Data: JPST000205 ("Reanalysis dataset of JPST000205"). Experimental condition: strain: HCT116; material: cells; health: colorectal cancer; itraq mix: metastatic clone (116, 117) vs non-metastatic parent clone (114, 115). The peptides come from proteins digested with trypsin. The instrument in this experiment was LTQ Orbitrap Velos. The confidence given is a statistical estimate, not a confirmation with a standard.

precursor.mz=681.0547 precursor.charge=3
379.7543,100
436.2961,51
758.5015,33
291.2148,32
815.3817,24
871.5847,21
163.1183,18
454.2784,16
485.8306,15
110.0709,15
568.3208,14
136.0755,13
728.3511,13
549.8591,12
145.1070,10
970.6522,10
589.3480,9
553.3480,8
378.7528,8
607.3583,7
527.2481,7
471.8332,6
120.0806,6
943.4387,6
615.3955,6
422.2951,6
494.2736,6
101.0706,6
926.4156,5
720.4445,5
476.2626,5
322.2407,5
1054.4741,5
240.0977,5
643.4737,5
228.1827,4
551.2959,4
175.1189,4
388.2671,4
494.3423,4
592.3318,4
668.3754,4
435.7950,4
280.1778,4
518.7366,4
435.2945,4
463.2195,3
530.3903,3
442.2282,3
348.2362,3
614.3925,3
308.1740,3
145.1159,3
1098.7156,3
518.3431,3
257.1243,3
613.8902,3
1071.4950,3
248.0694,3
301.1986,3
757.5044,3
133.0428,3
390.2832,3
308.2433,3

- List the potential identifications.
  1. (itraq4)-K(itraq4)LLDLVQQSC(cam)NYK(itraq4) (prob. 99%)

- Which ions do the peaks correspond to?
  291.2148,y1
454.2784,y2
568.3208,y3
728.3511,y4
815.3817,y5
943.4387,y6
1071.4950,y7
530.3903,b2
643.4737,b3
322.2407,b3++
758.5015,b4
379.7543,b4++
871.5847,b5
436.2961,b5++
970.6522,b6
485.8306,b6++
1098.7156,b7
549.8591,b7++
613.8902,b8++
551.2959,y3-NH3
926.4156,y6-NH3
463.2195,y6-H2O++
1054.4741,y7-NH3
527.2481,y7-H2O++
248.0694,SC(cam) internal
257.1243,QQ internal
101.0706,imm Q
133.0428,imm C(cam)
136.0755,imm Y
614.3925,b8++ isotope

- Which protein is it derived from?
  NHP2-like protein 1 (SNU13, P55769), residues 21 to 33.

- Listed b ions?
  b2, b3, b4, b5, b6, b7 and b8.